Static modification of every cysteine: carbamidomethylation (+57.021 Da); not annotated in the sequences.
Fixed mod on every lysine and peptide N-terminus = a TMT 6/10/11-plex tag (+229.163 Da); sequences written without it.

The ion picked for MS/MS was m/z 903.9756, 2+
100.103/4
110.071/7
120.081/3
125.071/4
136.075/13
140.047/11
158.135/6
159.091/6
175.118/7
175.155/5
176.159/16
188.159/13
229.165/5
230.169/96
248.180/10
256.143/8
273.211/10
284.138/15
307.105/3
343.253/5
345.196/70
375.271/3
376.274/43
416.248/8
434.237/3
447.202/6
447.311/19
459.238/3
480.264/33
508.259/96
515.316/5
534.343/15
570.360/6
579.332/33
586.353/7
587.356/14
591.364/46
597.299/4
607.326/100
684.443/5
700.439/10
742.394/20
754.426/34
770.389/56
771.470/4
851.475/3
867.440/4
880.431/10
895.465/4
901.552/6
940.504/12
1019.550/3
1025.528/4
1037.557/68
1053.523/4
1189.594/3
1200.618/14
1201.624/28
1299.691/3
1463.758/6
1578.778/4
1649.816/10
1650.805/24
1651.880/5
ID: DYVYPWYGSAK
Reliability: 99%
Chemical formula: C82[13C]8H125N15[15N]2O22 | Precursor mass error: -1.5 ppm | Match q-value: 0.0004 | Source protein: Dipeptidyl-peptidase IV (NEMVEDRAFT_v1g197301, A7RHS0) | Protein positions: 508-518 | Residues the ladder does not order: none
What each peak is:
y1+ +K: 376.274
y2+ +A: 447.311
y3+ +S: 534.343
y4+ +G: 591.364
y5+ +Y: 754.426
y6+ +W: 940.504
y7+ +P: 1037.557
y8+ +Y: 1200.618
y9+ +V: 1299.691
b1+ +D: 345.196
b2+ +Y: 508.259
b3+ +V: 607.326
b4+ +Y: 770.389
b5+ +P: 867.440
b6+ +W: 1053.523
y7-H2O+: 1019.550
a2+: 480.264
a3+: 579.332
a4+: 742.394
a6+: 1025.528
precursor-NH3++: 895.465
int(PW-CO): 256.143
int(PW): 284.138
int(YPW): 447.202
imm Y: 136.075
imm W: 159.091
intact tag: 230.169

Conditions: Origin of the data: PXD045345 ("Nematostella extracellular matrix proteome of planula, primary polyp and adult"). Sample: Nematostella vectensis. Recorded for this sample: material: decellularized mesoglea (extracellular matrix). enzyme=trypsin. The experiment used Q Exactive as its mass spectrometer.